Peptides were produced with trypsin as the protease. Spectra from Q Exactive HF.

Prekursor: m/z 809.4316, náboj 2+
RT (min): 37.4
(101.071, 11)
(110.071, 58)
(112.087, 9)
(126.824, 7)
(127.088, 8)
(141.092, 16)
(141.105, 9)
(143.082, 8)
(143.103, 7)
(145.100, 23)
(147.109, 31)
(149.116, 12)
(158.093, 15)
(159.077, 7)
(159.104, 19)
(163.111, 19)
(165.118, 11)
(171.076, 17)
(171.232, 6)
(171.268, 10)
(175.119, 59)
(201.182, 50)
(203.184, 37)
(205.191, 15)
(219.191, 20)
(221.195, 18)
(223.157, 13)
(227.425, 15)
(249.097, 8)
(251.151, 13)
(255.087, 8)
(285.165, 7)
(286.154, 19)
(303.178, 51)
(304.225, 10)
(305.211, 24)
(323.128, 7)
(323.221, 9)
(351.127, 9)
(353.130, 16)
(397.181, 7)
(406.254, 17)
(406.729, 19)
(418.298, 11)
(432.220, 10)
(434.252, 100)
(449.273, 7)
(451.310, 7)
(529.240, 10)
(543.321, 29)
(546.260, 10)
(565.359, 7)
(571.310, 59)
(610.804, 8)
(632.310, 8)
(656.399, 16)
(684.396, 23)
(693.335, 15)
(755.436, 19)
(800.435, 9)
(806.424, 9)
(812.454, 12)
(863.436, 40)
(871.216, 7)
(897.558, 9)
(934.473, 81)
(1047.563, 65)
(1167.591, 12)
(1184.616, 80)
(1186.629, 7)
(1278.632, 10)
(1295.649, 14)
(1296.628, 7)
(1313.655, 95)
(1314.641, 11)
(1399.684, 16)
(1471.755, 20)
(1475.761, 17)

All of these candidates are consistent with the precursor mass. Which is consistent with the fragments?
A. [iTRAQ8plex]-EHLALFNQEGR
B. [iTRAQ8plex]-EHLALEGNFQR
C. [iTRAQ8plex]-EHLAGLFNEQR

C
How many b and y ions match? 10 for A, 11 for B and 17 for C.

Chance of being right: 99%
Explained peaks: 101.071 (imm. Q), 110.071 (imm. H), 112.087 (imm. R-NH3), 158.093 (y1-NH3), 175.119 (y1), 223.157 (HL-CO internal), 251.151 (HL internal), 285.165 (y2-H2O), 286.154 (y2-NH3), 303.178 (y2), 305.211 (tag ion), 406.254 (a1), 406.729 (b5^2+), 432.220 (y3), 434.252 (b1), 529.240 (y4-NH3), 543.321 (a2), 546.260 (y4), 571.310 (b2), 656.399 (a3), 684.396 (b3), 693.335 (y5), 755.436 (b4), 800.435 (parent-H2O^2+), 806.424 (y6), 812.454 (b5), 863.436 (y7), 934.473 (y8), 1047.563 (y9), 1167.591 (y10-NH3), 1184.616 (y10), 1186.629 (b8)